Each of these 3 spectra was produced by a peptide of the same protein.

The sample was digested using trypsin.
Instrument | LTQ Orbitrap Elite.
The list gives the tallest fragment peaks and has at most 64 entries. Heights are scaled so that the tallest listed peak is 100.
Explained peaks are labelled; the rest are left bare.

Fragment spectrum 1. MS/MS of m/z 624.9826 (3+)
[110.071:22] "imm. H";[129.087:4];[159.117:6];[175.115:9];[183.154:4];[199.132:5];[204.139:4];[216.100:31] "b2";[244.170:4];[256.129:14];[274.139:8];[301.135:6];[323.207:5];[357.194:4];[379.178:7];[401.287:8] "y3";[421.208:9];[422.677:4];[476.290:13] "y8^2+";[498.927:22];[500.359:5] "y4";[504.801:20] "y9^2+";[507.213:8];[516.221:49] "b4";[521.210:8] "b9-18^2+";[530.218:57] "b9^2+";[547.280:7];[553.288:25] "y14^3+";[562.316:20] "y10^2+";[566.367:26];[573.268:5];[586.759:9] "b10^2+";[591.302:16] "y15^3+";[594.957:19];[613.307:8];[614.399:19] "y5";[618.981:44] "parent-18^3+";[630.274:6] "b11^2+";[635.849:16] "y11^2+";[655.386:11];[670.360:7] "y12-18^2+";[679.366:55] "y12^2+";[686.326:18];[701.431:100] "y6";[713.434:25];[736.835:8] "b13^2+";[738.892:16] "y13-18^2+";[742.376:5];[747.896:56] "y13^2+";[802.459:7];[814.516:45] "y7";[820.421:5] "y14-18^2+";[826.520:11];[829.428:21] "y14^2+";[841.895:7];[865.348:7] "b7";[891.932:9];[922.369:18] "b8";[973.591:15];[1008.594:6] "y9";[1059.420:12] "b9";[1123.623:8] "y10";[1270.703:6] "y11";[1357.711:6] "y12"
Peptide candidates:
#1 TNYHSFN(+0.98)GHISNVILR - near certain

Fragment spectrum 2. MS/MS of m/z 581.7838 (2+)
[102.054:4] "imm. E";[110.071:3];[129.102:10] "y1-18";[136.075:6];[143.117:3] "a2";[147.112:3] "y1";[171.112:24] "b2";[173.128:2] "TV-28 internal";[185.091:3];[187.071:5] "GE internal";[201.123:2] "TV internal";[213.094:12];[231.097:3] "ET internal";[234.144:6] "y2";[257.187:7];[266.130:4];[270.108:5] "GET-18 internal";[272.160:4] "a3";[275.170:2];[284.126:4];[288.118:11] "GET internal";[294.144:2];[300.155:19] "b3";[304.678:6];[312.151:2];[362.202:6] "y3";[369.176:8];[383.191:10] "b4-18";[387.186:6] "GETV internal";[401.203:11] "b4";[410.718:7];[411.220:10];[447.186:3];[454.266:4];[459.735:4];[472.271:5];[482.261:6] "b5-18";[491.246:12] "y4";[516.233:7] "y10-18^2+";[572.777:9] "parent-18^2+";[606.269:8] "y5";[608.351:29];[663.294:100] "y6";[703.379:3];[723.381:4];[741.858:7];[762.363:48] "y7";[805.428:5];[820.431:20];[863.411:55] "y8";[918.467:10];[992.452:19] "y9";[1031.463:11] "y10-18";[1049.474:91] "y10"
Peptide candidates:
#1 IGETVGDEQSK - near certain

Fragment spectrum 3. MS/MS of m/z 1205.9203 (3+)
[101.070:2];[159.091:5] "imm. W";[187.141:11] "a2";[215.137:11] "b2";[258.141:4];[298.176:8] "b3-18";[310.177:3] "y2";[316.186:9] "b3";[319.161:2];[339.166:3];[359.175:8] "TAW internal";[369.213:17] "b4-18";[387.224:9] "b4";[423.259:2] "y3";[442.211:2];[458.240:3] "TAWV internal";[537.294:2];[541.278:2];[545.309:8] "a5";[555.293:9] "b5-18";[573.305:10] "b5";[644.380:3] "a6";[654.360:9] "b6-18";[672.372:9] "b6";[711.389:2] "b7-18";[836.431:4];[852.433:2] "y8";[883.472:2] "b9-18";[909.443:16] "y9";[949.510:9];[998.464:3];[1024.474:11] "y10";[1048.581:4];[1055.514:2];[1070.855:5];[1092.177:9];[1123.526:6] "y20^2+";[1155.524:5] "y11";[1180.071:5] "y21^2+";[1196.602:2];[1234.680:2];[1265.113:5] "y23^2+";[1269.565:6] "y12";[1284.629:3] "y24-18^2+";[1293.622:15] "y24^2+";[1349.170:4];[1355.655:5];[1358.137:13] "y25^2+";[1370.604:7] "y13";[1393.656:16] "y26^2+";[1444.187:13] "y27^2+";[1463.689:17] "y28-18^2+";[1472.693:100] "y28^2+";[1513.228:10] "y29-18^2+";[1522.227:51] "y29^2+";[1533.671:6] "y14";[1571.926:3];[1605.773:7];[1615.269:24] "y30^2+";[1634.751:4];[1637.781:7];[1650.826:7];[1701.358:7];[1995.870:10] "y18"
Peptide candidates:
#1 TLTAWVGTAEGGIIHLPTYTYTNMN(+0.98)GGGNSNLYK - near certain

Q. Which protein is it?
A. Uncharacterized protein (POCTA_138.1.T0090058, A0A8S1SCR8, Paramecium octaurelia).